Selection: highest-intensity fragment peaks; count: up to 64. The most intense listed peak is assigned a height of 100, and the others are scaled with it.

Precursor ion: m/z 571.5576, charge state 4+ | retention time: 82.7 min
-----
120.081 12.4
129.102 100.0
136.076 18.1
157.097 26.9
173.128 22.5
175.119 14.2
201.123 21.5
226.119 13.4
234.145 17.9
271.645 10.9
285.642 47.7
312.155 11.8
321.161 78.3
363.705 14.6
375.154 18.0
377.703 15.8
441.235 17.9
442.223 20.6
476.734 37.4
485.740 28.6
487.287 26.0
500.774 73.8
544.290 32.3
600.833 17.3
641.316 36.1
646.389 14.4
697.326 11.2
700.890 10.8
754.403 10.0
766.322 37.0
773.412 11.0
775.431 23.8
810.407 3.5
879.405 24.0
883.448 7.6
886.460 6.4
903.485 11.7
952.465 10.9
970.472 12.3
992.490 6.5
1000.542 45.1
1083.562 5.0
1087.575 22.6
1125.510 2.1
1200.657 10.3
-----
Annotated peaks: 175.119 [y1 +R], 646.389 [y5], 775.431 [y6 +E], 903.485 [y7 +Q], 1000.542 [y8 +P], 500.774 [y8++], 1087.575 [y9 +S], 544.290 [y9++], 1200.657 [y10 +L], 600.833 [y10++], 700.890 [y12++ +SI], 441.235 [b3 +RFH], 285.642 [b4++ +E], 641.316 [b5 +A], 321.161 [b5++], 754.403 [b6 +L], 377.703 [b6++], 883.448 [b7 +E], 442.223 [b7++], 970.472 [b8 +S], 485.740 [b8++], 1083.562 [b9 +I], 886.460 [y7-NH3], 312.155 [b5-H2O++], 952.465 [b8-H2O], 476.734 [b8-H2O++], 810.407 [b14-H2O++], 173.128 [internal SI-CO], 201.123 [internal SI], 226.119 [internal PQ], 120.081 [imm. F]
First choice: RFHEALESILSPQETLKER
Est. probability: 99%
Error: -0.3 ppm
Share of listed intensity explained: 68%
Bonds covered: 13 of 18
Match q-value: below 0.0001
Protein: Mitochondrial genome maintenance exonuclease 1 (MGME1, Q9BQP7)
Residues: 178-196
Organism: Homo sapiens
Neutral mass: 2282.201 Da

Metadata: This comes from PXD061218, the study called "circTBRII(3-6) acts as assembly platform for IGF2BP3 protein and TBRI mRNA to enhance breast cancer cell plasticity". Sample from Homo sapiens. Recorded for this sample: strain: MDA-MB-231; material: cell lysate; extract: RNA pull-down with biotinylated antisense probe, on-bead tryptic digest. Cleaved with trypsin. Instrument: Orbitrap Exploris 480 (fragmentation by HCD).